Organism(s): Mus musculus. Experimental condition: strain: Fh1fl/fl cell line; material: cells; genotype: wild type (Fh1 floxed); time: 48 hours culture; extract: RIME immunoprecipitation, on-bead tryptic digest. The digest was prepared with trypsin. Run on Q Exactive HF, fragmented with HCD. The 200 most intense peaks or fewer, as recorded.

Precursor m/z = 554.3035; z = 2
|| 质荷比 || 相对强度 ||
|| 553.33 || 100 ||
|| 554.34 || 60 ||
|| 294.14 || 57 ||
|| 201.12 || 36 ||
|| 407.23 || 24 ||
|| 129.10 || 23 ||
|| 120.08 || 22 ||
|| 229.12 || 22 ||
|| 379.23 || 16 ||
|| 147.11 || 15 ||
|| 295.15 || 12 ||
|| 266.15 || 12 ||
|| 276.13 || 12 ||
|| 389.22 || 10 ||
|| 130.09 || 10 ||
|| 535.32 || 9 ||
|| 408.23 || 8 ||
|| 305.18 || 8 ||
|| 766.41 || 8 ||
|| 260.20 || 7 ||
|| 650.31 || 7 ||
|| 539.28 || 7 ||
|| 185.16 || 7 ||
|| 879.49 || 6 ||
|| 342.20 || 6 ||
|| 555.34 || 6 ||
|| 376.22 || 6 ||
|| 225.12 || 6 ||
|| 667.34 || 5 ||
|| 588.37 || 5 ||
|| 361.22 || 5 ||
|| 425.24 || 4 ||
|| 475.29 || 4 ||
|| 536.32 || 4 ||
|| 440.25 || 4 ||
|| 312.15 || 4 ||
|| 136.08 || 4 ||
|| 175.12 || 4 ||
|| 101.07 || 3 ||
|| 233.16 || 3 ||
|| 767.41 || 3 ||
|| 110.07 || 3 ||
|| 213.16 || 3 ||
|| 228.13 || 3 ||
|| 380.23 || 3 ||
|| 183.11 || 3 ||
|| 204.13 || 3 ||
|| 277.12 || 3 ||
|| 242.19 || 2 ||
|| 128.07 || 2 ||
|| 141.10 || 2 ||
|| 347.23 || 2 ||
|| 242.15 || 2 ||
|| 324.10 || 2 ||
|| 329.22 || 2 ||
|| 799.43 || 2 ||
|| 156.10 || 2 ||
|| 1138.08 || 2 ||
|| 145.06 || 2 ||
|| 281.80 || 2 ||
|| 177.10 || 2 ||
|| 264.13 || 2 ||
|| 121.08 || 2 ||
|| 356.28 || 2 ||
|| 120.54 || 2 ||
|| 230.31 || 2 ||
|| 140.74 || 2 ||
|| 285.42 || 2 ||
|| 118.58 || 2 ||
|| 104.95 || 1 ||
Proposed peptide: DLLVQYATGK (prob. 0.99)
PTMs: none | Formula: C50H82N12O16 | Calculated monoisotopic mass: 1106.5972 Da | Precursor mass error: -4.3 ppm | Protein match: Protein SDA1 homolog (Sdad1, Q80UZ2) | Location: 245-254 | Order not shown by the fragments: D1-L2
Annotation:
101.07,Q immonium
129.10,y1-H2O
130.09,y1-NH3
136.08,Y immonium
147.11,y1
201.12,a2
204.13,y2
229.12,b2
305.18,y3
342.20,b3
376.22,y4
440.25,y8(2+)
539.28,y5
650.31,y6-NH3
667.34,y6
766.41,y7
767.41,y7+i
879.49,y8